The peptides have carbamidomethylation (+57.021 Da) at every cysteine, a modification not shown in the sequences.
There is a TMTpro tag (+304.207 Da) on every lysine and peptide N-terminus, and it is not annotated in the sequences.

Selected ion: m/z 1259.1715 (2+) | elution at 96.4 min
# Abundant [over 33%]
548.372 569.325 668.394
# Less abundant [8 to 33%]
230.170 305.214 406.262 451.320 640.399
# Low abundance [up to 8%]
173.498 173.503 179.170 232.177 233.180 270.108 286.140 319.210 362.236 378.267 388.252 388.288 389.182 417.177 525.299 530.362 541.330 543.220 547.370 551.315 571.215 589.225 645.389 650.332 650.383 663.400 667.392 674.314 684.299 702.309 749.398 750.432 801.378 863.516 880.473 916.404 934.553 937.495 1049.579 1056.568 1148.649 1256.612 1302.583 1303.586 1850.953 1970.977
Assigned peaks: 451.32 y1 +K, 548.37 y2 +P, 663.40 y3 +D, 750.43 y4 +S, 863.52 y5 +L, 934.55 y6 +A, 1049.58 y7 +D, 1148.65 y8 +V, 406.26 b1 +T, 569.33 b2 +Y, 668.39 b3 +V, 880.47 b5 +PD, 937.50 b6 +G, 1256.61 b9 +FGD, 530.36 y2-H2O, 645.39 y3-H2O, 551.32 b2-H2O, 650.38 b3-H2O, 378.27 a1, 541.33 a2, 640.40 a3, 270.11 internal-PDG, 286.14 internal-GDI, 417.18 internal-PDGF, 589.23 internal-PDGFGD, 305.21 intact tag
Putative peptide: TYVPDGFGDIVDALSDPK
Confidence in the match: very high, 99%
PTMs: only the fixed ones
Molecular formula: C102[13C]14H179N21[15N]4O36
Monoisotopic mass: 2516.3296 Da
Precursor mass error: -0.4 ppm
Intensity explained: 84%
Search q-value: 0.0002

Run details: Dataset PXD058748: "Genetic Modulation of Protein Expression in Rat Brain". The sample is from Rattus norvegicus. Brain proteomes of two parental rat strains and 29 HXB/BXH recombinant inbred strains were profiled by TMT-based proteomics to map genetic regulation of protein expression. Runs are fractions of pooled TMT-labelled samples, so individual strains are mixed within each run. Sample conditions: material: whole brain. The protease used was trypsin. These are HCD spectra acquired on Orbitrap Fusion.